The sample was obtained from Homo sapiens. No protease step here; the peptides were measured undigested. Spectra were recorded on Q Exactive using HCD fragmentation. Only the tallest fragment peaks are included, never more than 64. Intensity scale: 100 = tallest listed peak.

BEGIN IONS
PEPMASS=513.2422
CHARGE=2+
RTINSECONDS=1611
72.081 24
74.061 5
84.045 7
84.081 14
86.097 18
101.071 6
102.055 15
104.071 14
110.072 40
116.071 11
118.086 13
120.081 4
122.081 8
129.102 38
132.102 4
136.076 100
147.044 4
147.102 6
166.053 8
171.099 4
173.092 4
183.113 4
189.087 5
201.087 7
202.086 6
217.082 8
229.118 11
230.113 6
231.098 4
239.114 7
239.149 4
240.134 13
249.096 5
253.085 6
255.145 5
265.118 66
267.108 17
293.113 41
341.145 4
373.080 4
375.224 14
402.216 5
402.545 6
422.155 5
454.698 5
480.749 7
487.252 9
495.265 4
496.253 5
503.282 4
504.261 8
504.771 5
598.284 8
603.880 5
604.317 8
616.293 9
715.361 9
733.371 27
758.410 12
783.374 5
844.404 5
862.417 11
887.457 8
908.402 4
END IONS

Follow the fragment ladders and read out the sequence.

The precursor's neutral mass is 1024.470 Da, given m/z 513.2422 and charge 2+.

y ladder as read from the C-terminus, with water plus a proton (19.018) as the base:
y1 118.086: +99.068 = V
y3 375.224: +257.138 = a mass that would fit E + K, or R + T
y4 503.282: +128.058 = Q
y6 733.371: +230.089 = a mass that would fit E + T, or M + V
y7 862.417: +129.046 = E
Remaining mass between the last y ion and MH+: 163.06 = Y

b series, read from the N-terminus, beginning at a proton (1.007):
b2 293.113: +292.106 = a mass that would fit E + Y
b3 422.155: +129.042 = E
b? 908.402: +486.247 = a gap, not read here
Gap from the last b ion to MH+ - H2O: 99.06 = V

The complement of y 503.282 lies 101.05 from b 422.155: T

Sequence with mass gaps: YEETQ<257.138>V.

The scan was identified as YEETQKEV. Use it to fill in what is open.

The gap of 257.138 is KE, calculated 257.138.
Whole peptide: calculated 1024.471 Da, measured 1024.470.

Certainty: 99%
Fragment matches:
118.086  y1
375.224  y3
503.282  y4
733.371  y6
862.417  y7
293.113  b2
422.155  b3
908.402  b7
454.698  b7++
229.118  y2-H2O
715.361  y6-H2O
844.404  y7-H2O
265.118  a2
230.113  int TQ
231.098  int ET
487.252  int ETQK
72.081  V immonium
74.061  T immonium
84.045  E-H2O immonium
84.081  K-NH3 immonium
101.071  Q immonium
102.055  E immonium
136.076  Y immonium